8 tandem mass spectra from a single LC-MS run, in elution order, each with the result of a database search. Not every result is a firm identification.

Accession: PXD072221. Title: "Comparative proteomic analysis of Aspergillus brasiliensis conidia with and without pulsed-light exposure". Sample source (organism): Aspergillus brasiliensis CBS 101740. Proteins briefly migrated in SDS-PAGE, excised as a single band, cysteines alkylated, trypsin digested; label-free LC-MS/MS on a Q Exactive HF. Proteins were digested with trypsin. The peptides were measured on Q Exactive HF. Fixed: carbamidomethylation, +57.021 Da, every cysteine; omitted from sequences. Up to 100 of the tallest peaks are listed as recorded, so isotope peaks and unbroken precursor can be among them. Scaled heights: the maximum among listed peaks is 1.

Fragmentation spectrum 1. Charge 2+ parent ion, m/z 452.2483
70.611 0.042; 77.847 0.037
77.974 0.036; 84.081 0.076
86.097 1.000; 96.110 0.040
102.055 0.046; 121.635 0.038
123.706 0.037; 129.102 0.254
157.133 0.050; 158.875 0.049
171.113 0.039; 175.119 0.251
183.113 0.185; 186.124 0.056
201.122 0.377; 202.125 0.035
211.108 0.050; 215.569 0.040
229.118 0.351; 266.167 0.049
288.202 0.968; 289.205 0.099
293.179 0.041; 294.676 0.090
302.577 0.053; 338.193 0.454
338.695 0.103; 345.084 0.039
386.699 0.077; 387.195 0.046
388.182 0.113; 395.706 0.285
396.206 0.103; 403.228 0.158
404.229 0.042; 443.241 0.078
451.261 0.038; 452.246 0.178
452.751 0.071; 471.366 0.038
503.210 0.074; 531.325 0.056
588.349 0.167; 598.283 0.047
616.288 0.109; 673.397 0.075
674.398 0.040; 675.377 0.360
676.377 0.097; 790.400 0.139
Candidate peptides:
- LDSGKDLR 99%
Interpreted peaks: 84.081 [Imm-K-NH3], 86.097 [Imm-L/I], 175.119 [y1], 186.124 [int. GK], 201.122 [a2], 202.125 [a2 isotope], 211.108 [b2-H2O], 229.118 [b2], 266.167 [y4(2+)], 288.202 [y2], 289.205 [y2 isotope], 294.676 [y5(2+)], 338.193 [y6(2+)], 338.695 [y6(2+) isotope], 386.699 [y7-H2O(2+)], 387.195 [y7-NH3(2+)], 388.182 [int. DSGK], 395.706 [y7(2+)], 396.206 [y7(2+) isotope], 403.228 [y3], 404.229 [y3 isotope], 443.241 [parent-H2O(2+)], 452.246 [parent(2+)], 452.751 [parent(2+) isotope], 531.325 [y4], 588.349 [y5], 598.283 [b6-H2O], 616.288 [b6], 675.377 [y6], 676.377 [y6 isotope], 790.400 [y7]

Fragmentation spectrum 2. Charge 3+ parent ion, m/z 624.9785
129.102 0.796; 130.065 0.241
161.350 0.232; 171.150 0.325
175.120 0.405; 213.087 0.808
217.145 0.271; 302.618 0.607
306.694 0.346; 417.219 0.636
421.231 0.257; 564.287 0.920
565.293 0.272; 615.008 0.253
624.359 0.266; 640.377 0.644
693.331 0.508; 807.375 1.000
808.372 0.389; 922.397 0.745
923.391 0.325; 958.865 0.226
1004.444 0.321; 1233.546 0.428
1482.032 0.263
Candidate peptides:
- VGKQNLPDVDNEFNQR 90%
Interpreted peaks: 129.102 [a2], 175.120 [y1], 213.087 [int. PD], 417.219 [y3], 564.287 [y4], 565.293 [y4 isotope], 640.377 [b6], 693.331 [y5], 807.375 [y6], 808.372 [y6 isotope], 922.397 [y7], 1004.444 [y8-NH3], 1233.546 [y10]

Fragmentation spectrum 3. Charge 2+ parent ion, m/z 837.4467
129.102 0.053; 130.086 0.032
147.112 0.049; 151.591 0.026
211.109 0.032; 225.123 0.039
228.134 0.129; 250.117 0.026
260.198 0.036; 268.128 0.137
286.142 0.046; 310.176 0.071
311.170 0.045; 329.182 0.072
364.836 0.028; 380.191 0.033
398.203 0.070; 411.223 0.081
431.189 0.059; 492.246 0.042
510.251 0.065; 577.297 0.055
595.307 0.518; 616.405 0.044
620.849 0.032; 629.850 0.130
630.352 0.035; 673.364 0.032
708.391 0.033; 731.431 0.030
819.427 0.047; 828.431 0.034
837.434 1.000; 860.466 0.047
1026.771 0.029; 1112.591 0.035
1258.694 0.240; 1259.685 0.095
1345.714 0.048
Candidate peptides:
- LNTSPSTIEDKDILK 90%
Interpreted peaks: 129.102 [y1-H2O], 130.086 [y1-NH3], 147.112 [y1], 211.109 [b2-NH3], 228.134 [b2], 260.198 [y2], 268.128 [int. TSP-H2O], 286.142 [int. TSP], 311.170 [b3-H2O], 329.182 [b3], 398.203 [b4-H2O], 616.405 [y5], 620.849 [y11-H2O(2+)], 629.850 [y11(2+)], 630.352 [y11(2+) isotope], 673.364 [y12(2+)], 731.431 [y6], 828.431 [parent-H2O(2+)], 860.466 [y7], 1258.694 [y11], 1345.714 [y12]

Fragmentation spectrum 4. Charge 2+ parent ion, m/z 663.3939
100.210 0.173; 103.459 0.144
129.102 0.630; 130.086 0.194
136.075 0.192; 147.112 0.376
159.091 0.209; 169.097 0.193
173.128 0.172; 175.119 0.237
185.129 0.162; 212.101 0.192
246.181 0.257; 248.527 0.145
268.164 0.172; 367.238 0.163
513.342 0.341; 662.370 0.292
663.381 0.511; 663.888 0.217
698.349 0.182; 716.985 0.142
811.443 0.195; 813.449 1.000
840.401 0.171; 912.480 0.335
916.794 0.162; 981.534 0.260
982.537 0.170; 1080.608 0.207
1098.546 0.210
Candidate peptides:
- IRLDVTDPAVVK 90%
Interpreted peaks: 129.102 [y1-H2O], 130.086 [y1-NH3], 147.112 [y1], 169.097 [int. PA], 246.181 [y2], 268.164 [int. PAV], 513.342 [y5], 811.443 [y8-NH3], 813.449 [b7], 981.534 [b9], 982.537 [b9 isotope], 1080.608 [b10]

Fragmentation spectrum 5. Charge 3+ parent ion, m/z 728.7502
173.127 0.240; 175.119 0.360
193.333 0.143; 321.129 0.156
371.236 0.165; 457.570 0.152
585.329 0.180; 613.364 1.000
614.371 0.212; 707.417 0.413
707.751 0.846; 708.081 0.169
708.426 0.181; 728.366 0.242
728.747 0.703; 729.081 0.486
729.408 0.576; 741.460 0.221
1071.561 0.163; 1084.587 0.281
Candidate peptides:
- SIVKREELEIM(ox)VKPLLDR 60%
Interpreted peaks: 173.127 [a2], 175.119 [y1], 371.236 [y6(2+)], 613.364 [y5], 614.371 [y5 isotope], 707.417 [parent-CH4SO(3+)], 707.751 [parent-CH4SO(3+) isotope], 708.081 [parent-CH4SO(3+) 2nd isotope], 728.747 [parent(3+)], 729.081 [parent(3+) isotope], 741.460 [y6], 1084.587 [b9]

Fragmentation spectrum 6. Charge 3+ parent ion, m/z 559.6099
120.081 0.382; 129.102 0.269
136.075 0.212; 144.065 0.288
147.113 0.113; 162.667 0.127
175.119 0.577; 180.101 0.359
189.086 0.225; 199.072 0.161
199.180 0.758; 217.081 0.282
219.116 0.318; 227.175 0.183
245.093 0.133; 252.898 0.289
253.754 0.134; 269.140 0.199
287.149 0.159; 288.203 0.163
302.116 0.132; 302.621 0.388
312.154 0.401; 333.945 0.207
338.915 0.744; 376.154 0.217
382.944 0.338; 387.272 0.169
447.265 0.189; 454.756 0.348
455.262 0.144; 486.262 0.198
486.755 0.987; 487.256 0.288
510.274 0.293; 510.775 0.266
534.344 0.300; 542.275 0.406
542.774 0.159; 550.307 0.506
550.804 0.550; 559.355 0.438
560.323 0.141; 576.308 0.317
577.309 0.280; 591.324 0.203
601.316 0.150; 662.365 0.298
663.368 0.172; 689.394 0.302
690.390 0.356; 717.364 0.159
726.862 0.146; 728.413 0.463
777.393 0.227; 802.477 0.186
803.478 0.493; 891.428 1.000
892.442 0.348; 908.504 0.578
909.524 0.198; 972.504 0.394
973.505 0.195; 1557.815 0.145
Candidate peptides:
- DTLM(ox)VEPM(ox)GHFVIR 99%
Interpreted peaks: 120.081 [Imm-F], 175.119 [y1], 189.086 [a2], 199.072 [b2-H2O], 217.081 [b2], 288.203 [y2], 302.116 [int. PM(ox)G], 312.154 [b3-H2O], 376.154 [int. M(ox)VE], 387.272 [y3], 454.756 [y8-CH4SO(2+)], 455.262 [y8-CH4SO(2+) isotope], 486.755 [y8(2+)], 487.256 [y8(2+) isotope], 534.344 [y4], 542.275 [y9-H2O(2+)], 542.774 [y9-H2O(2+) isotope], 728.413 [y6], 908.504 [y8-CH4SO], 972.504 [y8], 973.505 [y8 isotope]
Probable co-eluting peptide: LLNDAMTLAR/2 at m/z 559.31, with 227.175 [b2], 591.324 [y5], 662.365 [y6], 777.393 [y7], 891.428 [y8]

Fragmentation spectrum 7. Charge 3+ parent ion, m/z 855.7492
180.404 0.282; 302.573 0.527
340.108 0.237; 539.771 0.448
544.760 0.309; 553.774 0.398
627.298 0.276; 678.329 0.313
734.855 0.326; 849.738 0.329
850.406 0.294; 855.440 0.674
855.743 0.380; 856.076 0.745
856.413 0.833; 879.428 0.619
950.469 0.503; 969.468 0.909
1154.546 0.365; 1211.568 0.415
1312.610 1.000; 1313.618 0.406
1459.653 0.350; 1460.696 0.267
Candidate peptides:
- RTSGIFGYSHFTGGFAGGQAEYVR 90%
Interpreted peaks: 544.760 [b10-H2O(2+)], 553.774 [b10(2+)], 627.298 [b11(2+)], 734.855 [b14(2+)], 849.738 [parent-H2O(3+)], 855.743 [parent(3+)], 856.076 [parent(3+) isotope], 856.413 [parent(3+) 2nd isotope], 879.428 [y8], 950.469 [y9], 969.468 [b9], 1154.546 [y11], 1211.568 [y12], 1312.610 [y13], 1313.618 [y13 isotope], 1459.653 [y14]

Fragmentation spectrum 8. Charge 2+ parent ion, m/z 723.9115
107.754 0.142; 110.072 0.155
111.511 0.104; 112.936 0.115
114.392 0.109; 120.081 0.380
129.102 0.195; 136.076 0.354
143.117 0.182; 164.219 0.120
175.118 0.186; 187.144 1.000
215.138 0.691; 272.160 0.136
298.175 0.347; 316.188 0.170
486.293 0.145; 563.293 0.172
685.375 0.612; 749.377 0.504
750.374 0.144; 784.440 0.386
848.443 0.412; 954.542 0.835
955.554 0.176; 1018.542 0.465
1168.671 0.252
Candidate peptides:
- TLTLGLVWQLM(ox)R 99%
Interpreted peaks: 175.118 [y1], 187.144 [a2], 215.138 [b2], 272.160 [int. TLG], 298.175 [b3-H2O], 316.188 [b3], 486.293 [b5], 563.293 [y4], 685.375 [y5-CH4SO], 749.377 [y5], 750.374 [y5 isotope], 784.440 [y6-CH4SO], 848.443 [y6], 954.542 [y8-CH4SO], 1018.542 [y8]